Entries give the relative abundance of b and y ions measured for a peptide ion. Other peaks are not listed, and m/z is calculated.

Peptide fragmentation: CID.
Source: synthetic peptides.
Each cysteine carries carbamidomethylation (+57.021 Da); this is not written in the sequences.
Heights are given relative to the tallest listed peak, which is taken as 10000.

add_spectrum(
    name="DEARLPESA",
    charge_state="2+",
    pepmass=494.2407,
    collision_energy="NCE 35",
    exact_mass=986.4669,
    mzs=[449.7169, 585.2991, 403.1823, 811.3945, 743.4046, 472.2150, 516.2664, 245.0768, 177.0870, 672.3675, 406.2009, 316.1139, 898.4265, 682.3519, 341.6796, 306.1296, 372.2060, 293.1532, 872.4472],
    intensities=[10000, 7275, 5581, 5093, 3828, 3030, 2451, 2401, 1664, 1123, 776, 467, 351, 348, 225, 167, 95, 26, 4],
    assignment=["b8++", "b5", "y4", "b7", "y7", "b4", "y5", "b2", "y2", "y6", "b7++", "b3", "b8", "b6", "b6++", "y3", "y7++", "b5++", "y8"]
)

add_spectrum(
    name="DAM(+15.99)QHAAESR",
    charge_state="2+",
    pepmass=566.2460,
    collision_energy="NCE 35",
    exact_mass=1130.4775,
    mzs=[533.2678, 508.7325, 262.1510, 670.2614, 670.3267, 870.3411, 473.2140, 462.1653, 462.2307, 798.3853, 599.2242, 391.1936, 175.1190, 741.2985, 334.1067, 957.3730, 479.1902, 399.6963, 335.6343, 335.6670, 435.6742, 945.4207, 267.1375, 187.0713, 371.1529, 300.1158, 1016.4578],
    intensities=[10000, 9346, 6514, 6460, 6460, 5171, 4021, 3218, 3218, 2300, 1836, 1591, 915, 785, 746, 731, 521, 270, 261, 261, 257, 204, 146, 140, 76, 41, 35],
    assignment=["y5", "y9++", "y2", "b6", "y6", "b8", "y8++", "b4", "y4", "y7", "b5", "y3", "y1", "b7", "b3", "b9", "b9++", "y7++", "b6++", "y6++", "b8++", "y8", "y5++", "b2", "b7++", "b5++", "y9"]
)

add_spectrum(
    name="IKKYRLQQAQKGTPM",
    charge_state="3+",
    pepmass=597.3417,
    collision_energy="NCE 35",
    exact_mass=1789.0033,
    mzs=[774.9194, 772.4570, 710.8719, 565.3456, 247.1111, 838.9669, 242.1863, 629.3403, 629.3749, 693.4224, 533.2752, 533.3446, 689.4457, 930.5883, 465.7978, 721.9332, 732.3709, 529.8271, 661.3338, 370.2813, 802.5298, 551.2897, 860.4294, 348.1588, 820.9834, 401.7685, 1101.5721, 1058.6470, 345.2265, 405.1802, 366.6891, 1129.6841, 267.1412, 267.1759, 1257.6732, 1257.7427, 988.4880, 430.7184, 331.1705, 1420.7366],
    intensities=[10000, 3030, 2362, 1273, 914, 513, 503, 497, 497, 465, 426, 426, 286, 227, 220, 202, 182, 173, 100, 77, 73, 73, 61, 50, 44, 40, 32, 32, 31, 29, 24, 19, 14, 14, 13, 13, 12, 10, 9, 1],
    assignment=["y13++", "b13++", "y12++", "b9++", "y2", "y14++", "b2", "y11++", "b10++", "b11++", "y5", "b4", "b5", "b7", "b7++", "b12++", "y7", "b8++", "y6", "b3", "b6", "y10++", "y8", "y3", "b14++", "b6++", "y10", "b8", "b5++", "y4", "y7++", "b9", "y5++", "b4++", "y11", "b10", "y9", "y8++", "y6++", "y12"]
)

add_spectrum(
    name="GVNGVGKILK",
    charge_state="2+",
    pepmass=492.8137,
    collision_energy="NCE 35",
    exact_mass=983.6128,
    mzs=[414.7687, 484.2514, 558.3973, 828.5302, 714.4872, 838.5145, 464.3029, 725.4304, 657.4658, 373.2809, 260.1969, 271.1401, 328.1616, 147.1128, 427.2299, 157.0972, 357.7473, 501.3759, 612.3464, 419.7609, 363.2189, 329.2365, 927.5986],
    intensities=[10000, 7651, 4304, 2874, 2859, 2007, 1810, 1559, 1121, 815, 795, 762, 748, 592, 583, 490, 398, 305, 303, 214, 166, 156, 10],
    assignment=["y8++", "b6", "y5", "y8", "y7", "b9", "y9++", "b8", "y6", "y3", "y2", "b3", "b4", "y1", "b5", "b2", "y7++", "y4", "b7", "b9++", "b8++", "y6++", "y9"]
)

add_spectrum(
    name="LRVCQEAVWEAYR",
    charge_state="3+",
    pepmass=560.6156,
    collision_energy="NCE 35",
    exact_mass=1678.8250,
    mzs=[478.7527, 724.3413, 362.6743, 636.3137, 429.2185, 538.2620, 956.4982, 671.8323, 571.7924, 409.2194, 823.4097, 338.1823, 857.4298, 412.2085, 753.3639, 393.7000, 894.4468, 529.2915, 447.7271, 786.3927, 175.1190, 657.3501, 329.1787, 270.1924, 369.2609, 576.2776, 269.6346, 783.8777, 1023.4894, 265.1494, 656.2930, 1142.5775, 185.1341, 205.1133],
    intensities=[10000, 6084, 4292, 3264, 3250, 2937, 2393, 2302, 2291, 2010, 1451, 1328, 1058, 912, 760, 474, 422, 240, 180, 178, 135, 133, 127, 117, 62, 61, 50, 49, 41, 41, 35, 30, 20, 15],
    assignment=["b8++", "y5", "y5++", "b10++", "b7++", "y4", "b8", "b11++", "b9++", "y3", "y6", "y2", "b7", "y6++", "b12++", "b6++", "y7", "b4", "y7++", "b6", "y1", "b5", "b5++", "b2", "b3", "y9++", "y4++", "y12++", "y8", "b4++", "y10++", "b9", "b3++", "y3++"]
)

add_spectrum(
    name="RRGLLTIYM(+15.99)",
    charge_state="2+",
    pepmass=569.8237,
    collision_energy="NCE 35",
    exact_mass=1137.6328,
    mzs=[487.3007, 405.7690, 329.1166, 313.2095, 349.2270, 543.2483, 973.5942, 810.5308, 166.0532, 826.4379, 596.3991, 483.3150, 442.2006, 370.2310, 982.5390, 656.3324, 298.7032, 769.4164, 491.7731, 242.1611],
    intensities=[10000, 3076, 2644, 1019, 737, 722, 669, 663, 517, 364, 306, 267, 263, 250, 234, 177, 167, 106, 60, 28],
    assignment=["b8++", "b7++", "y2", "b2", "b6++", "y4", "b8", "b7", "y1", "y7", "b5", "b4", "y3", "b3", "y8", "y5", "b5++", "y6", "y8++", "b4++"]
)

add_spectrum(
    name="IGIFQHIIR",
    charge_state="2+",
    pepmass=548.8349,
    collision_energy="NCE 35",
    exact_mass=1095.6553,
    mzs=[492.2929, 813.4730, 538.3460, 463.7822, 666.4045, 407.2401, 401.2871, 288.2030, 809.4669, 922.5509, 696.3828, 284.1969, 175.1190, 983.5785, 926.5571, 269.6766, 431.2653, 559.3239, 171.1128, 333.7059, 405.2371],
    intensities=[10000, 7759, 6885, 5713, 5552, 4448, 2211, 2050, 1903, 1838, 1394, 1034, 927, 834, 590, 443, 429, 269, 225, 145, 55],
    assignment=["y8++", "y6", "y4", "y7++", "y5", "y6++", "y3", "y2", "b7", "b8", "b6", "b3", "y1", "y8", "y7", "y4++", "b4", "b5", "b2", "y5++", "b7++"]
)

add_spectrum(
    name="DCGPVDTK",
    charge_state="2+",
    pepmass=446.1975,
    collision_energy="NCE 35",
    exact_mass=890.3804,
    mzs=[616.3301, 276.0649, 248.1605, 644.2344, 363.1874, 559.3086, 529.2075, 388.6840, 333.0863, 147.1128, 430.1391, 745.2821, 462.2558, 280.1579],
    intensities=[10000, 4111, 2861, 2427, 1768, 1545, 998, 721, 580, 317, 297, 162, 70, 48],
    assignment=["y6", "b2", "y2", "b6", "y3", "y5", "b5", "y7++", "b3", "y1", "b4", "b7", "y4", "y5++"]
)

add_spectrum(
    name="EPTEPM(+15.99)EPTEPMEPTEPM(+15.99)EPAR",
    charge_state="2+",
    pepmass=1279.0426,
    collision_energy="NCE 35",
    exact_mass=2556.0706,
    mzs=[1050.9497, 1400.6184, 1043.4827, 716.3396, 1727.7615, 701.2811, 652.2865, 1157.4667, 1172.5253, 1028.4241, 1841.7456, 1514.6025, 830.3237, 1529.6610, 1115.4711, 1385.5599, 1165.9949, 845.3822, 1856.8041, 1630.7087, 1214.5212, 554.2457, 472.2514, 457.1929, 1303.5657, 619.2868, 946.4299, 1712.7030, 864.3844, 928.9057, 1254.5194, 1002.4234, 927.3764, 1938.7983],
    intensities=[10000, 8896, 7324, 4214, 4189, 2156, 1464, 1398, 1235, 1125, 928, 926, 845, 710, 662, 657, 577, 564, 428, 280, 280, 262, 205, 178, 158, 145, 119, 99, 86, 78, 36, 31, 23, 9],
    assignment=["y18++", "y12", "y9", "y6", "y15", "b6", "y11++", "b10", "y10", "b9", "b16", "b13", "b7", "y13", "y19++", "b12", "y20++", "y7", "y16", "y14", "y21++", "b5", "y4", "b4", "y11", "y5", "y8", "b15", "y15++", "y16++", "b11", "y17++", "b8", "b17"]
)

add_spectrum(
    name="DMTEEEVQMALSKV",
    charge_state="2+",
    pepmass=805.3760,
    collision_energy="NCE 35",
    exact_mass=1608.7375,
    mzs=[746.8365, 1277.5388, 1364.5708, 1164.4547, 834.3186, 1093.4176, 962.3771, 735.2502, 446.2973, 776.4335, 333.2133, 648.3749, 517.3344, 682.3423, 1133.5870, 1004.5445, 606.2076, 875.5019, 1262.6296, 477.1650, 246.1812, 1363.6774, 348.1224, 247.0747, 1492.6658, 567.2972, 438.2546, 1494.7179],
    intensities=[10000, 6313, 4841, 4143, 3040, 2385, 2146, 1772, 1642, 1411, 1299, 1221, 1005, 829, 815, 740, 735, 721, 371, 301, 287, 264, 212, 117, 82, 29, 14, 6],
    assignment=["b13++", "b11", "b12", "b10", "b7", "b9", "b8", "b6", "y4", "y7", "y3", "y6", "y5", "y12++", "y10", "y9", "b5", "y8", "y11", "b4", "y2", "y12", "b3", "b2", "b13", "y10++", "y8++", "y13"]
)

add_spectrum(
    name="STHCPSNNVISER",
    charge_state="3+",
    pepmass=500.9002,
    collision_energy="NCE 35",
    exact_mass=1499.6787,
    mzs=[391.1936, 449.6772, 486.1765, 603.3461, 555.7535, 175.1190, 898.3472, 252.6425, 784.3043, 717.3890, 504.2776, 304.1616, 997.4156, 670.2614, 359.1981, 326.1459, 588.2773, 416.2196, 302.1767, 508.2620, 599.2695, 831.4319, 656.8068, 335.6343, 189.0870, 663.7908, 583.2293, 707.3306, 292.1183, 1110.4996, 196.1004, 1015.5167],
    intensities=[10000, 6284, 4861, 3008, 2146, 2037, 1418, 1300, 1234, 1033, 967, 956, 745, 563, 562, 558, 532, 500, 434, 345, 341, 327, 262, 261, 245, 182, 176, 93, 36, 14, 7, 3],
    assignment=["y3", "b8++", "b4", "y5", "b10++", "y1", "b8", "y4++", "b7", "y6", "y4", "y2", "b9", "b6", "y6++", "b3", "y10++", "y7++", "y5++", "y9++", "b11++", "y7", "y11++", "b6++", "b2", "b12++", "b5", "y12++", "b5++", "b10", "y3++", "y9"]
)

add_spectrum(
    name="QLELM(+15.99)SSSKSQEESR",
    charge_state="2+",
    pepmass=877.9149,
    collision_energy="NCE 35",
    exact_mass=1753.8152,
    mzs=[735.3268, 1124.5178, 692.8223, 757.3436, 950.4537, 1037.4858, 863.4218, 391.1936, 1271.5532, 648.2947, 262.1510, 520.2361, 1384.6373, 1020.5031, 371.1925, 636.2803, 813.8856, 805.3760, 1364.6362, 718.3440, 1107.5350, 1493.6788, 562.7626, 631.3120, 484.2766, 1235.5936, 1513.6799, 554.2712, 618.3005, 892.4081, 1580.7108, 747.3430, 1626.7639, 519.2465],
    intensities=[10000, 7588, 6045, 4844, 3928, 3147, 2959, 2754, 2460, 2300, 1880, 1750, 1630, 1494, 1455, 1399, 1300, 1296, 1246, 1085, 1062, 991, 790, 742, 590, 553, 482, 283, 264, 250, 212, 196, 40, 25],
    assignment=["y6", "y10", "y12++", "y13++", "y8", "y9", "y7", "y3", "y11", "y5", "y2", "y4", "y12", "b9", "b3", "y11++", "y14++", "b7", "b12", "b6", "b10", "b13", "y10++", "b5", "b4", "b11", "y13", "b10++", "b11++", "b8", "b14", "b13++", "y14", "y9++"]
)

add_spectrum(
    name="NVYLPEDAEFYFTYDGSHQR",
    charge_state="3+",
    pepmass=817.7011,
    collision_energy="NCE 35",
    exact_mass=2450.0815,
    mzs=[1119.4923, 981.4186, 1037.9607, 377.1819, 490.2660, 775.3389, 1110.4963, 716.3614, 699.3169, 963.4279, 584.2899, 932.8923, 710.8177, 902.4254, 868.3710, 587.3188, 1178.5364, 831.3883, 1488.6682, 862.3802, 292.6486, 1341.5997, 555.7518, 482.2176, 440.2365, 303.1775, 431.6937, 527.2685, 350.1621, 1273.5596, 1620.7078, 264.1379, 1420.6281, 1867.8062],
    intensities=[10000, 7090, 2620, 898, 478, 163, 121, 92, 76, 71, 66, 63, 62, 57, 50, 38, 36, 35, 31, 30, 28, 25, 21, 19, 19, 19, 17, 11, 9, 9, 8, 7, 4, 2],
    assignment=["y18++", "y16++", "y17++", "b3", "b4", "y12++", "y9", "b6", "y6", "y8", "y5", "y15++", "y11++", "b8", "y14++", "b5", "b10", "b7", "b12", "y7", "y5++", "b11", "y9++", "y8++", "y3", "y2", "y7++", "y4", "y6++", "y10", "y13", "y4++", "y11", "b15"]
)